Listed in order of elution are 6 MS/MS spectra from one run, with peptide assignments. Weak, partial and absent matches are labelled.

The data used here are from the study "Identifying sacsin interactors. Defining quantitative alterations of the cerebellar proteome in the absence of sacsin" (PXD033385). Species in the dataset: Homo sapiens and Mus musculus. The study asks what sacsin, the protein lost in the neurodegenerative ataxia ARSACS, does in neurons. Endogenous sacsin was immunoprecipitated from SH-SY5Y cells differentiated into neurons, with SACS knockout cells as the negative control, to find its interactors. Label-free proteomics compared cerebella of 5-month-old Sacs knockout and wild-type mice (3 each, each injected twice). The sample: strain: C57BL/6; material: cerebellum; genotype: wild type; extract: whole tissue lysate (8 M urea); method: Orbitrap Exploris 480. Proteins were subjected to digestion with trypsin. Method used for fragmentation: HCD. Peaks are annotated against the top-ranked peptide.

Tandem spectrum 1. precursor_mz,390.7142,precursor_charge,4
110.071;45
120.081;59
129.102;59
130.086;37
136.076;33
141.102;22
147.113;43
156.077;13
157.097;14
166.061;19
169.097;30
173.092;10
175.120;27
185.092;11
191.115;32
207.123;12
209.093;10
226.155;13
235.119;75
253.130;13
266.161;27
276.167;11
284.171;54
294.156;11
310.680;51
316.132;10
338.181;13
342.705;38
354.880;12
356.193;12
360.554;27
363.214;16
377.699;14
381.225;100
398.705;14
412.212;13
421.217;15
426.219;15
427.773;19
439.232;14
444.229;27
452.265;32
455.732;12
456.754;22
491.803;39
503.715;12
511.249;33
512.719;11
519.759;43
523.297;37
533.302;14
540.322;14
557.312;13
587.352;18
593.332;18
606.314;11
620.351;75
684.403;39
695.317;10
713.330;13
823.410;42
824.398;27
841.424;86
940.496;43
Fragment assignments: 110.07 (imm. H); 129.10 (y(1)-H2O); 130.09 (y(1)-NH3); 141.10 (int PA-CO); 147.11 (y(1)); 169.10 (int PA); 191.12 (y(3)(2+)); 207.12 (int PH-CO); 226.16 (b(2)); 235.12 (int PH); 266.16 (y(2)-H2O); 284.17 (y(2)); 310.68 (y(6)(2+)); 316.13 (int PMS); 363.21 (y(3)-H2O); 377.70 (b(8)(2+)); 381.23 (y(3)); 412.21 (b(9)-H2O(2+)); 421.22 (b(9)(2+)); 426.22 (b(4)-H2O); 444.23 (b(4)); 452.27 (y(4)); 523.30 (y(5)); 557.31 (b(5)); 620.35 (y(6)); 823.41 (b(9)-H2O); 824.40 (b(9)-NH3); 841.42 (b(9)); 940.50 (b(10))
Matches:
- KPMSLAS(-18.01)GSVPAAPHK (likely)
- KPMSLASGS(-18.01)VPAAPHK (unlikely)
The fragments leave the site open.
From protein: Microtubule-associated protein 4 (Map4, P27546); Organism: Mus musculus

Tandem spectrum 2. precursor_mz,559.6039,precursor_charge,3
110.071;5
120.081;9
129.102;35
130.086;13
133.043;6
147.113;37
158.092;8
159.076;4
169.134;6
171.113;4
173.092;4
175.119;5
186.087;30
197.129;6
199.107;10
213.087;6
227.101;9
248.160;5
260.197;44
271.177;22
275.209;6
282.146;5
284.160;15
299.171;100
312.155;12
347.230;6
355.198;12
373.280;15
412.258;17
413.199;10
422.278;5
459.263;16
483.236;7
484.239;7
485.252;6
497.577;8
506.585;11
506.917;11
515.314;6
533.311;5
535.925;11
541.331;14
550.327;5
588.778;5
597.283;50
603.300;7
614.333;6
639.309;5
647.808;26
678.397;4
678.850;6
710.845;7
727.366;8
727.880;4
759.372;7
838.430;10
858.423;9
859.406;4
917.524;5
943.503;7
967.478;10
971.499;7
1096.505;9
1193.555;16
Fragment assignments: 120.08 (imm. F); 129.10 (y(1)-H2O); 130.09 (y(1)-NH3); 133.04 (imm. C(cam)); 147.11 (y(1)); 159.08 (a(2)); 275.21 (y(2)); 312.16 (int DT(-18.01)L); 422.28 (y(3)); 484.24 (b(5)); 533.31 (y(4)-NH3); 535.93 (y(13)(3+)); 550.33 (y(4)); 588.78 (y(9)-NH3(2+)); 597.28 (y(9)(2+)); 647.81 (y(10)(2+)); 678.40 (y(5)); 838.43 (y(6)); 967.48 (y(7)); 1096.51 (y(8)); 1193.56 (y(9))
Matches:
- ADT(-18.01)LTPEEC(+57.02)QQFKK (possible)
- AD(-18.01)TLTPEEC(+57.02)QQFKK (unlikely)
The fragments leave the site open.

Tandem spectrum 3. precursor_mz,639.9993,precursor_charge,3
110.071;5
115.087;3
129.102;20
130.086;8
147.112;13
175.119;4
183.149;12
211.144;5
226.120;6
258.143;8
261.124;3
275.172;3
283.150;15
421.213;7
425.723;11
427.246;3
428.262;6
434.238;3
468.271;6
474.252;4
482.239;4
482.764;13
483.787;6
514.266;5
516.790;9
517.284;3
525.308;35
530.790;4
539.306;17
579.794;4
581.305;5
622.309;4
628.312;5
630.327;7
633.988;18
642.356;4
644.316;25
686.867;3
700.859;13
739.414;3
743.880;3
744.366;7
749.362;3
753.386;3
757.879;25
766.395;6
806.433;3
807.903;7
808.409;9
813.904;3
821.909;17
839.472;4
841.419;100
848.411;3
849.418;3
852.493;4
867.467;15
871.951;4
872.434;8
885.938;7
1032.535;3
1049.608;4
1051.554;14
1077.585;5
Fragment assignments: 110.07 (imm. H); 129.10 (y(1)-H2O); 130.09 (y(1)-NH3); 147.11 (y(1)); 258.14 (y(2)-NH3); 275.17 (y(2)); 283.15 (b(4)(2+)); 579.79 (b(9)(2+)); 633.99 (p-NH3(3+)); 644.32 (b(10)(2+)); 700.86 (b(11)(2+)); 749.36 (b(12)-NH3(2+)); 757.88 (b(12)(2+)); 821.91 (b(13)(2+)); 872.43 (y(7)-H2O); 885.94 (b(14)(2+))
Matches:
- RHRDFLTTMELNQQK with an M+1 precursor (confident)
Elemental formula: C81H133N27O25S; Backbone bonds with an ion: 7 of 14; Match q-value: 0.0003; From protein: Spectrin beta chain (Sptbn4, Q8VIE5); Organism: Mus musculus

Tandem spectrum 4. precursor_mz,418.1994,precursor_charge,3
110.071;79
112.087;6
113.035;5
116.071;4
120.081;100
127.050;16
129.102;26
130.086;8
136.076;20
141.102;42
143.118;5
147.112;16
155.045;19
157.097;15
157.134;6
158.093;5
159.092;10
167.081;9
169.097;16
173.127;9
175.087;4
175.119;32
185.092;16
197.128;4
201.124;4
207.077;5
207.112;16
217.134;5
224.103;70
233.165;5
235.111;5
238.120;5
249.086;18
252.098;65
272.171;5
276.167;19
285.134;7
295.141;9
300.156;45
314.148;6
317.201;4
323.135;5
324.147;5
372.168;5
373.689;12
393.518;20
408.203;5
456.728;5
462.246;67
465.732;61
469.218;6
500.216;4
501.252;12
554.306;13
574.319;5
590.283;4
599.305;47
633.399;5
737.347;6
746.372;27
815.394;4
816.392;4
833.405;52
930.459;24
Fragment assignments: 110.07 (imm. H); 112.09 (imm. R-NH3); 120.08 (imm. F); 127.05 (a(2)); 141.10 (int PA-CO); 155.05 (b(2)); 157.10 (int PS-CO); 158.09 (y(1)-NH3); 159.09 (imm. W); 167.08 (int PS-H2O); 169.10 (int PA); 175.12 (y(1)); 185.09 (int PS); 224.10 (a(3)); 252.10 (b(3)); 276.17 (y(2)); 285.13 (int FH); 295.14 (a(4)); 300.16 (y(4)(2+)); 323.14 (b(4)); 324.15 (int HW); 372.17 (int SFH); 373.69 (y(5)(2+)); 408.20 (y(6)-H2O(2+)); 456.73 (y(7)-H2O(2+)); 462.25 (y(3)); 465.73 (y(7)(2+)); 469.22 (int PSFH); 501.25 (y(8)(2+)); 599.31 (y(4)); 746.37 (y(5)); 815.39 (y(6)-H2O); 816.39 (y(6)-H2O M+1); 833.41 (y(6)); 930.46 (y(7))
Matches:
- GN(-17.03)PAPSFHWTR (likely)

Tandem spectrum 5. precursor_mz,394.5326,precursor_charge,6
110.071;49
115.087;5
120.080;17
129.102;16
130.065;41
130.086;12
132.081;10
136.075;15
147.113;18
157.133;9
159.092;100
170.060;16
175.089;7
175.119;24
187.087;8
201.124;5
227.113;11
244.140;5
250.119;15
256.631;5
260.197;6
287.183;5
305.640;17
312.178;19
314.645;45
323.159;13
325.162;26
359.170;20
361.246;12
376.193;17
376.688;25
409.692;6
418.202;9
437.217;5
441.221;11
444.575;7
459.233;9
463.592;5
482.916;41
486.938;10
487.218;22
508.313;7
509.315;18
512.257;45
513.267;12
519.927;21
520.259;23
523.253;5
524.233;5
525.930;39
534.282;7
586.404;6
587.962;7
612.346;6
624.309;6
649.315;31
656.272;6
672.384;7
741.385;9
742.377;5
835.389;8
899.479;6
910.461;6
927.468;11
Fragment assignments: 110.07 (imm. H); 159.09 (imm. W); 175.12 (y(1)); 201.12 (b(2)); 244.14 (int SR); 256.63 (y(4)(2+)); 312.18 (y(2)); 325.16 (y(5)(2+)); 359.17 (int SRD); 409.69 (y(6)-NH3(2+)); 418.20 (y(6)(2+)); 441.22 (y(3)); 444.58 (y(10)(3+)); 482.92 (y(11)(3+)); 512.26 (y(4)); 523.25 (y(8)-NH3(2+)); 525.93 (y(12)(3+)); 587.96 (y(13)(3+)); 649.32 (y(5)); 835.39 (y(6))
Matches:
- LSRDQWEDRIQVWHAEHR with an M+1 precursor (confident)
Elemental formula: C103H153N35O30; Backbone bonds with an ion: 11 of 17; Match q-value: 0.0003; From protein: Ezrin (Ezr, P26040); Organism: Mus musculus

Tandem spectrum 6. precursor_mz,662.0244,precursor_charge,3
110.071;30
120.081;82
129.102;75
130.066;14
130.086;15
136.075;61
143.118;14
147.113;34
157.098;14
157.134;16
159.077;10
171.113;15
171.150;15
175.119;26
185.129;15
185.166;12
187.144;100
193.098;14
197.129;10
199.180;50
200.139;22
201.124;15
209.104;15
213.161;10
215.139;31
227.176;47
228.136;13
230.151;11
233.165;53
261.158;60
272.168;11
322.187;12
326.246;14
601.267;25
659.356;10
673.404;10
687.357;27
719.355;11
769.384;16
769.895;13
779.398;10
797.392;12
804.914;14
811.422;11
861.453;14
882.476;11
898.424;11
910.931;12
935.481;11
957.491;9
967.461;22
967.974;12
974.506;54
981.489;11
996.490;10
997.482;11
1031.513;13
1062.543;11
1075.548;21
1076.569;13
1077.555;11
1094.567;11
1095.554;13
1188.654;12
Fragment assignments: 120.08 (imm. F); 129.10 (y(1)-H2O); 130.09 (y(1)-NH3); 136.08 (imm. Y); 147.11 (y(1)); 233.17 (a(2)); 261.16 (b(2)); 659.36 (y(11)(2+)); 769.38 (y(13)(2+)); 804.91 (b(14)(2+)); 861.45 (b(15)(2+)); 957.49 (y(8)-NH3); 974.51 (y(8)); 1075.55 (y(9)); 1188.65 (y(10))
Matches:
- LFLAGYELTPTMRDINK with an M+2 precursor (probable)
Elemental formula: C90H144N22O26S; Backbone bonds with an ion: 9 of 16; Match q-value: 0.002